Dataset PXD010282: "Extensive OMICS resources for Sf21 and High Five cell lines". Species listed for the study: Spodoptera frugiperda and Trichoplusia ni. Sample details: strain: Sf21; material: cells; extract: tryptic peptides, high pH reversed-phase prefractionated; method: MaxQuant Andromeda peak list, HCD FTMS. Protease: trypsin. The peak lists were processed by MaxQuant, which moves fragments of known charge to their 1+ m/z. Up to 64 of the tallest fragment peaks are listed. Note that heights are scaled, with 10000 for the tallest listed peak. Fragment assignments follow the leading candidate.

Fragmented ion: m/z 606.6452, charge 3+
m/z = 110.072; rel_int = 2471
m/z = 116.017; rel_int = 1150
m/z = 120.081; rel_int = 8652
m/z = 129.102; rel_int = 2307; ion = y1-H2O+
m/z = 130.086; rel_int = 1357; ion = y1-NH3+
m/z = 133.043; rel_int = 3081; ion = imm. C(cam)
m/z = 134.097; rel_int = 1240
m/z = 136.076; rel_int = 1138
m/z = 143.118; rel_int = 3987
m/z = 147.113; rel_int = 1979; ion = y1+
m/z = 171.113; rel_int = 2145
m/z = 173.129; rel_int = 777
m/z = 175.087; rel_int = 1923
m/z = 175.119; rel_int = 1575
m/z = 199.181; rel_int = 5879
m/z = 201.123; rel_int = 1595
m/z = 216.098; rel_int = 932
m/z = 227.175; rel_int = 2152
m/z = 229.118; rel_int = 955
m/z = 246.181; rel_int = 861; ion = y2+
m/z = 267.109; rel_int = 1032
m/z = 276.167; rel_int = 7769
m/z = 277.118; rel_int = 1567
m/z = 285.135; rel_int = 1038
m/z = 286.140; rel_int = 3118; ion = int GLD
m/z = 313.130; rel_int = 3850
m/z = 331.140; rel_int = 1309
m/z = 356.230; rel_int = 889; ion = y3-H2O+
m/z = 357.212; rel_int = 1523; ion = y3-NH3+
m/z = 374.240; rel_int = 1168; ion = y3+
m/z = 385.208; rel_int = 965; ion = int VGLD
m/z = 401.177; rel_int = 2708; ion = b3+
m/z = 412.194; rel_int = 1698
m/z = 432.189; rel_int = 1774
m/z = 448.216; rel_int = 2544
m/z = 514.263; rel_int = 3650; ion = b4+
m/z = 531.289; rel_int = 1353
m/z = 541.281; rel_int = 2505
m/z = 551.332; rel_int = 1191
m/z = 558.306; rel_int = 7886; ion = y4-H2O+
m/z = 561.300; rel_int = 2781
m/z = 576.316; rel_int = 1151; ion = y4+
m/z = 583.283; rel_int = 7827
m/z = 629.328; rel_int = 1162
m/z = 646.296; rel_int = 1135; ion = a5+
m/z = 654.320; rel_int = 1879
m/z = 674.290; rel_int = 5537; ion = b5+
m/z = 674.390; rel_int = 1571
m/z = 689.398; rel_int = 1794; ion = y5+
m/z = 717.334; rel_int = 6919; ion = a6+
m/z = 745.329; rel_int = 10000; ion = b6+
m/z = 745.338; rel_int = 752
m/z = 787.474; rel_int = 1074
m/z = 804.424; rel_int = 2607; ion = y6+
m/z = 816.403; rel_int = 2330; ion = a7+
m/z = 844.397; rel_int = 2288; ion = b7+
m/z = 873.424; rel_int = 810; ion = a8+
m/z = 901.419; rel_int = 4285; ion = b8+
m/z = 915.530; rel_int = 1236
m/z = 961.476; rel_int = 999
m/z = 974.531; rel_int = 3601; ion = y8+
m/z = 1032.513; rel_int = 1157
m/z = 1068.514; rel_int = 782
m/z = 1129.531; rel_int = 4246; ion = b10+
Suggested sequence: RDELC[Carbamidomethyl]AVGLDLW[Oxidation]QVK (0.90)
Formula: C79H128N22O25S
Monoisotopic mass: 1816.9142 Da
Mass error: -0.2 ppm
Organism: Spodoptera frugiperda